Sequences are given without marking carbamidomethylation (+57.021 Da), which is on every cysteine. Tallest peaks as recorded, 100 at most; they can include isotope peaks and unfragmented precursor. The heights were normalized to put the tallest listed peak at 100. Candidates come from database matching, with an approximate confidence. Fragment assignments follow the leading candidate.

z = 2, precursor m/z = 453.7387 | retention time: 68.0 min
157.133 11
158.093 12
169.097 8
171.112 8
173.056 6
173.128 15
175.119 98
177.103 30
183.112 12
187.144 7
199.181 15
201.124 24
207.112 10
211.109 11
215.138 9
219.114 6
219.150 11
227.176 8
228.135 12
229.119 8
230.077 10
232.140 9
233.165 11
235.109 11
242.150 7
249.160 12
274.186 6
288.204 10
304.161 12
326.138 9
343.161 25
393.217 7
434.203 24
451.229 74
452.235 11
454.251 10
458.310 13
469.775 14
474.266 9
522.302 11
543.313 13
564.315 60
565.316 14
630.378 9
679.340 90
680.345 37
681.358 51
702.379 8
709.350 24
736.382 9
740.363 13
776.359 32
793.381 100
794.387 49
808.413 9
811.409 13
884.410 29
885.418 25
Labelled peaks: 175.12 is y(1)+ +R, 304.16 is y(2)+ +E, 451.23 is y(3)+ +F, 564.32 is y(4)+ +I, 679.34 is y(5)+ +D, 793.38 is y(6)+ +N, 228.14 is b(2)+ +IN, 343.16 is b(3)+ +D, 158.09 is y(1)-NH3+, 434.20 is y(3)-NH3+, 776.36 is y(6)-NH3+, 211.11 is b(2)-NH3+, 326.14 is b(3)-NH3+, 201.12 is int DI-CO, 229.12 is int DI, 230.08 is int ND, 452.24 is y(3)+ M+1, 565.32 is y(4)+ M+1, 680.35 is y(5)+ M+1, 794.39 is y(6)+ M+1
Peptide: INDIFER (confident, 99%)
Formula: C40H63N11O13; Error: +2.4 ppm; Share of listed intensity explained: 59%; Specificity: one end was not made by the enzyme

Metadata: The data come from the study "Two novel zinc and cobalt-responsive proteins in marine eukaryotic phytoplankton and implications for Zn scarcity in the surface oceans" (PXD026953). Recorded for this sample: organism: Thalassiosira pseudonana; strain: CCMP1335; material: whole cells; treatment: cobalt added (no zinc); time: log phase; medium: EDTA-buffered trace metal seawater medium. Digest: trypsin. These spectra were measured on Q Exactive.